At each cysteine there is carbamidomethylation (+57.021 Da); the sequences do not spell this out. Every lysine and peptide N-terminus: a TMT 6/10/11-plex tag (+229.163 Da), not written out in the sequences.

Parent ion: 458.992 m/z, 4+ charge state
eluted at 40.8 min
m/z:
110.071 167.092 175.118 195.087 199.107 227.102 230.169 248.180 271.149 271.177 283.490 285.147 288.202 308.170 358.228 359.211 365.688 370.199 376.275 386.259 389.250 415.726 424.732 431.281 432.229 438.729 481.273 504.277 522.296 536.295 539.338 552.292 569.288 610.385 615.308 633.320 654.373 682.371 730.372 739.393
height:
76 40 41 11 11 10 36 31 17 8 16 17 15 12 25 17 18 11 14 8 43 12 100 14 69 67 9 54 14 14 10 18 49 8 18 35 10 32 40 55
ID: SDHLGHLNPEDTLR
Conf.: 99%
Lower-ranked matches: -
Modified residues: only the fixed ones | Elemental formula: C75[13C]4H126N23[15N]O26 | From protein: Histone-lysine N-methyltransferase SETD2 (Setd2, E9Q5F9) | Observed mass: 1831.939 Da | Order taken from the database: S1-D2, L7-N8
Peaks accounted for:
110.07,immonium H
432.23,b2
438.73,b6++
739.39,b5
504.28,y4
569.29,b3
389.25,y3
175.12,y1
730.37,y6
167.09,int GH-CO
230.17,cleaved tag
633.32,y5
682.37,b4
552.29,b8++
615.31,y5-H2O
365.69,y6++
285.15,b3++
288.20,y2
308.17,int HLG
370.20,b5++
199.11,int PE-CO
195.09,int GH
654.37,a4
227.10,int PE
271.18,y2-NH3

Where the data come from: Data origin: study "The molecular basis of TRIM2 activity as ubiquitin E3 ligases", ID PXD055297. The study covers Homo sapiens and Mus musculus. Sample details: method: TMT isobaric labelling, high pH reversed-phase fractionation, nanoLC-MS/MS DDA; fraction: fraction 7. The peptides come from proteins digested with trypsin. Fragmentation | HCD.